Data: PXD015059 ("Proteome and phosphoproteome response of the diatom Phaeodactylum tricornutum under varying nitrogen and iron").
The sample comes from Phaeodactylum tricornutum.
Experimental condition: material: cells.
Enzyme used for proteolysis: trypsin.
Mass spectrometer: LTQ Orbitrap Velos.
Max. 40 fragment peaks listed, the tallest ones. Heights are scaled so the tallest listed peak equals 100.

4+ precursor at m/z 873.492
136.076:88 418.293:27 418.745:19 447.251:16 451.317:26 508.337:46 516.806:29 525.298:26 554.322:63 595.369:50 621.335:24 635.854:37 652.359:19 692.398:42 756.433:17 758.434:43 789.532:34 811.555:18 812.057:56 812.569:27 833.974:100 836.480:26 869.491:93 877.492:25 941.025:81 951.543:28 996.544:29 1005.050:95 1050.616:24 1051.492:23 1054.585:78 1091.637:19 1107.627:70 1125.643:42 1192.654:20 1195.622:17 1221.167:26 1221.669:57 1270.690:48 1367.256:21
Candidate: HGRISMLAVVGYLVQEAGVRLPGTIDYSGK(+304.21), tentative, 60%
Measured neutral mass: 3489.939 Da
Fragment annotation: 833.974 -> y13++; 869.491 -> y14++; 136.076 -> imm. Y; 595.369 -> y3; 508.337 -> y2; 758.434 -> y4; 1125.643 -> b21++; 451.317 -> y1; 621.335 -> y9++; 1367.256 -> b26++; 447.251 -> b4-NH3